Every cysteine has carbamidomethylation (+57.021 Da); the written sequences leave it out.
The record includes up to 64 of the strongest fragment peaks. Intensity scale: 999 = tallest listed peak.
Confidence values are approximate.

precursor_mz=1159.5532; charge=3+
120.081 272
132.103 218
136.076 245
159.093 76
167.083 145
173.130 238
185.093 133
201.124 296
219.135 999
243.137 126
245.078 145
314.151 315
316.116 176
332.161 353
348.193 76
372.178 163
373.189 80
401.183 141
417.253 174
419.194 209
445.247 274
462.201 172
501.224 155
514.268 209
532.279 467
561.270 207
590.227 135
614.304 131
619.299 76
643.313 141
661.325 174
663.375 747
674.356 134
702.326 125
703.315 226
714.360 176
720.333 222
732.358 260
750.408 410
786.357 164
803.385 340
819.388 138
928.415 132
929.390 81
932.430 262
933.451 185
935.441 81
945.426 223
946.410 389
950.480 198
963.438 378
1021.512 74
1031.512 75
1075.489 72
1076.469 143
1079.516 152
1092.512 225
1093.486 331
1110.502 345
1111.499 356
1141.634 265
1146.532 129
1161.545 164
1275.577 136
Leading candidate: GSYNGQIGWFPSNYVLEEVDEAAAESPSFLSL
Est. probability: 0.90
Mods: none; Elemental formula: C158H226N36O53; Calculated monoisotopic mass: 3475.6096 Da; Explained intensity: 67%; Protein's organism: Homo sapiens; Observed mass: 3475.638 Da
What each peak is: 120.08 [imm F], 132.10 [y1+], 136.08 [imm Y], 159.09 [imm W], 167.08 [PS-H2O internal], 185.09 [PS internal], 201.12 [y2-H2O+], 219.14 [y2+], 243.14 [LE internal], 245.08 [DE internal], 314.15 [FPS-H2O internal], 316.12 [DEA internal], 332.16 [FPS internal], 348.19 [SFL internal], 372.18 [LEE internal], 419.19 [SPSF internal], 445.25 [PSFL internal], 462.20 [PSNY internal], 532.28 [PSFLS internal], 561.27 [PSNYV internal], 590.23 [b6-NH3+], 663.38 [y6+], 674.36 [PSNYVL internal], 702.33 [b7-H2O+], 703.32 [b7-NH3+], 720.33 [b7+], 750.41 [y7+], 935.44 [a9+], 945.43 [b9-H2O+], 946.41 [b9-NH3+], 950.48 [y9+], 963.44 [b9+], 1093.49 [b10-NH3+], 1110.50 [b10+], 1111.50 [b10+ 13C]

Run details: organism=Homo sapiens. Fragmentation type: HCD.